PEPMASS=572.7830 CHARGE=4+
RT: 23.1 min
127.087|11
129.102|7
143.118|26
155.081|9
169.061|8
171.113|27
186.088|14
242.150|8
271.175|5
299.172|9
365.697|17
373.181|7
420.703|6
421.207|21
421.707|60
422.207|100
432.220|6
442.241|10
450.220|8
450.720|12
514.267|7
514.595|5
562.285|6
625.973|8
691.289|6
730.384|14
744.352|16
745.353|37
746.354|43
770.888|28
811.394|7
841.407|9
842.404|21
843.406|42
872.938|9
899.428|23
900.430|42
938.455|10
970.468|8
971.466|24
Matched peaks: 432.22 [y4] | 730.38 [y7] | 365.70 [y7++] | 770.89 [y16++] | 514.27 [y16+++] | 872.94 [y18++] | 938.46 [y19++] | 625.97 [y19+++] | 186.09 [b2] | 842.40 [y8-NH3] | 421.71 [y8-NH3++] | 899.43 [y9-NH3] | 450.22 [y9-NH3++] | 970.47 [y10-NH3] | 169.06 [b2-NH3] | 299.17 [int. P(ox)GK]
Top candidate: GQAGVMGFP(ox)GPKGTAGEP(ox)GKAGER, very low, 35%

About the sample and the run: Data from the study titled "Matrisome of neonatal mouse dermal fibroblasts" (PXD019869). Organism of origin: Mus musculus. The study compares the protein composition of extracellular matrices deposited in vitro by neonatal mouse dermal fibroblasts from wild-type, Spag17 heterozygous and Spag17 knockout mice. Cell-derived matrices were decellularized and analysed by label-free LC-MS/MS proteomics. Sample details: material: extracellular matrix deposited by neonatal dermal fibroblasts; genotype: wild type; extract: decellularized matrix, urea solubilized, deglycosylated, Lys-C/trypsin digest. Proteolysis: trypsin. These spectra were measured on LTQ Orbitrap Velos.